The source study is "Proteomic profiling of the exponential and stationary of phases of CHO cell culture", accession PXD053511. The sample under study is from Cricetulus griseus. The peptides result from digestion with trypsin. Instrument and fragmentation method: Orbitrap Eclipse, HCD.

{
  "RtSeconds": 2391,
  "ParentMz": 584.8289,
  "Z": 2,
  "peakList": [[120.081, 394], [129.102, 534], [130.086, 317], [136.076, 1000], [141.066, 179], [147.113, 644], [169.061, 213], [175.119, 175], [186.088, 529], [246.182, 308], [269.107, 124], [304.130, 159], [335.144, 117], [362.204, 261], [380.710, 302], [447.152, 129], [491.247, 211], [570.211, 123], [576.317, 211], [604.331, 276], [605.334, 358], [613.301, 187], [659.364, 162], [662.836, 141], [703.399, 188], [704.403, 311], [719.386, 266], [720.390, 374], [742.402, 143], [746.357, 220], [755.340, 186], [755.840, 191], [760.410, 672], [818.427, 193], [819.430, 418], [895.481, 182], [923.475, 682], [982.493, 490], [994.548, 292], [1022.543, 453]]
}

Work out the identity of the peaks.
136.076 [imm(Y)], 923.475 [b7], 760.410 [b6], 147.113 [y1], 129.102 [y1-18], 1022.543 [b8], 120.081 [imm(F)], 720.390 [y6-17], 130.086 [y1-17], 246.182 [y2], 380.710 [b6^2], 994.548 [a8], 576.317 [precursor-17^2], 895.481 [a7], 659.364 [b5], 742.402 [b6-18]

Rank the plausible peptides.
RFQINTYVK - 99%

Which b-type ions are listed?
b5, b6, b7 and b8.

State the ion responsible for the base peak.
m/z 136.076 is due to imm(Y), that is, the immonium ion of tyrosine.

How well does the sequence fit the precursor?
The expected m/z is 584.8273, making the error +2.7 ppm.